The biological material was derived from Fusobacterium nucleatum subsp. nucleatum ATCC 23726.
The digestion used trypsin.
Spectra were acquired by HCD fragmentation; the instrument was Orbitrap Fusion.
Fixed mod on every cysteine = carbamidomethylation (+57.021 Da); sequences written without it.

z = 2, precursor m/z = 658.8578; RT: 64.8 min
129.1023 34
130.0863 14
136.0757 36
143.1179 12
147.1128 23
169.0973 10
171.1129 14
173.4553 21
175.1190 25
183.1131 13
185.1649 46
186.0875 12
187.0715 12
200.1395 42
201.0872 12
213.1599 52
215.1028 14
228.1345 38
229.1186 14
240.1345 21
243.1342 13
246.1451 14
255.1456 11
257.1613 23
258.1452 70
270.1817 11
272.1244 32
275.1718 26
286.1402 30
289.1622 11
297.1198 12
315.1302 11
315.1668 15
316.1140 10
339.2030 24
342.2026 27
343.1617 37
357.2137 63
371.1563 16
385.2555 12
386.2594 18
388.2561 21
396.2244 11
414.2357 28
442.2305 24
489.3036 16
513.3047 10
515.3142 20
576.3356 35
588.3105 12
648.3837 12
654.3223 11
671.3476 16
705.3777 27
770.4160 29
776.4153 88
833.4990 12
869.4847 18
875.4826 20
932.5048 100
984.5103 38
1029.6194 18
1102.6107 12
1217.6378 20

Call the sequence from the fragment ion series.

Charge 2+ and m/z 658.8578 put the neutral mass of the precursor at 1315.701 Da.

y series, C-terminal end first, starting from the mass of water plus a proton (19.018):
y1 147.1128: +128.0950 = K
y2 275.1718: +128.0590 = Q
y3 388.2561: +113.0843 = L/I
y4 489.3036: +101.0475 = T
y5 576.3356: +87.0320 = S
y6 705.3777: +129.0421 = E
y7 776.4153: +71.0376 = A
y8 875.4826: +99.0673 = V
y9 932.5048: +57.0222 = G
y11 1102.6107: +170.1059 = a gap consistent with A + V, or G + L/I
y12 1217.6378: +115.0271 = tentatively D
The whole peptide (MH+) lies 99.07 above the last y ion, matching V

b ladder as read from the N-terminus, with a proton (1.007) as the base:
b2 215.1028: +214.0955 = a gap consistent with D + V
b3 272.1244: +57.0216 = G
b5 442.2305: +170.1061 = a gap consistent with A + V, or G + L/I

Joining the ladders at b 272.1244 and y 932.5048: 113.09 = L/I

Sequence with mass gaps: V{115.0271}GLGVAESTLQK. L stands for leucine or isoleucine, which have the same mass.

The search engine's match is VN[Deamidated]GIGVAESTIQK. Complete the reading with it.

Gap 115.0271 -> N[Deamidated] (115.027)
The whole peptide comes to 1315.698 Da, against 1315.701 measured.

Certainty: very strong, 99%
Assigned peaks: 147.11 is y1 +K, 275.17 is y2 +Q, 388.26 is y3 +I, 489.30 is y4 +T, 576.34 is y5 +S, 705.38 is y6 +E, 776.42 is y7 +A, 875.48 is y8 +V, 932.50 is y9 +G, 1102.61 is y11 +GI, 1217.64 is y12 +N[Deamidated], 215.10 is b2 +VN[Deamidated], 272.12 is b3 +G, 442.23 is b5 +IG, 129.10 is y1-H2O, 130.09 is y1-NH3, 257.16 is y2-H2O, 258.15 is y2-NH3, 414.24 is a5, 228.13 is int(GIG), 270.18 is int(IGV), 286.14 is int(N[Deamidated]GI), 343.16 is int(N[Deamidated]GIG)